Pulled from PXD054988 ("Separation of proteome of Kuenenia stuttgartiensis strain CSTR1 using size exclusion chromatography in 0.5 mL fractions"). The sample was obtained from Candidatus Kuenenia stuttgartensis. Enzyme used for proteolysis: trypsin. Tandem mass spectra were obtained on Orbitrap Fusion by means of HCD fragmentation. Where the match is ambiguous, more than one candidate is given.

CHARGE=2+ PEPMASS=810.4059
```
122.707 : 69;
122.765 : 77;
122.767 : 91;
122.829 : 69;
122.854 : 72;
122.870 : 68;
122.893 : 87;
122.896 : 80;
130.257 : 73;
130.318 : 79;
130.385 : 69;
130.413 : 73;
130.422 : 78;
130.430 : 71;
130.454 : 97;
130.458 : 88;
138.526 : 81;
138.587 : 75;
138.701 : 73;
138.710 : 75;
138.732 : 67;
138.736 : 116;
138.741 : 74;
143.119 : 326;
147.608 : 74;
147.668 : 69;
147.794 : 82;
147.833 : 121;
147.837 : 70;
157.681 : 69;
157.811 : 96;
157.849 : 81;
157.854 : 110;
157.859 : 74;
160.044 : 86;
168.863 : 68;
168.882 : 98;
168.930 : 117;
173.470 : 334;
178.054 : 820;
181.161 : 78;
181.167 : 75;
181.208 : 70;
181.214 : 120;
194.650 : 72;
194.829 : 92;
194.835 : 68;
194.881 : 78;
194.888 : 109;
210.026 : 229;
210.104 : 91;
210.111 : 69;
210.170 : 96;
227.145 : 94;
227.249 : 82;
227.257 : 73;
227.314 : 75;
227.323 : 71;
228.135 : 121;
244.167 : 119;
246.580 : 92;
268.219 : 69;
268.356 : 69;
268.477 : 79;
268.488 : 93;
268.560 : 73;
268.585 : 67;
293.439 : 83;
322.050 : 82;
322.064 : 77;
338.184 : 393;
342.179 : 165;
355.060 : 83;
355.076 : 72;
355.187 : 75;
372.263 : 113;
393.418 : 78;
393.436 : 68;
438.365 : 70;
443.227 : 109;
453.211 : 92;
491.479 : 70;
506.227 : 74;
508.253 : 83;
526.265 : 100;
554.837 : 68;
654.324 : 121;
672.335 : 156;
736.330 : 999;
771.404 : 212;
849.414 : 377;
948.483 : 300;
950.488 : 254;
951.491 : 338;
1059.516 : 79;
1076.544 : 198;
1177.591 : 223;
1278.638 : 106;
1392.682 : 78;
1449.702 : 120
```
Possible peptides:
#1 [+57.0215]-IGNTTQVIPADDYR, probability 85%
Elemental formula: C69H110N20O25
Monoisotopic mass: 1618.7951 Da
Share of listed intensity explained: 34%
Bond coverage: 10 of 13
From protein: Reelin domain-containing protein (KsCSTR_00440, Q1PV87)
Peak labels: 338.184 y2+ | 453.211 y3+ | 736.330 y6+ | 849.414 y7+ | 948.483 y8+ | 1076.544 y9+ | 1177.591 y10+ | 1278.638 y11+ | 1392.682 y12+ | 1449.702 y13+ | 228.135 b2+ | 342.179 b3+ | 443.227 b4+ | 672.335 b6+ | 771.404 b7+ | 1059.516 y9-NH3+ | 526.265 b5-H2O+ | 654.324 b6-H2O+ | 143.119 a1+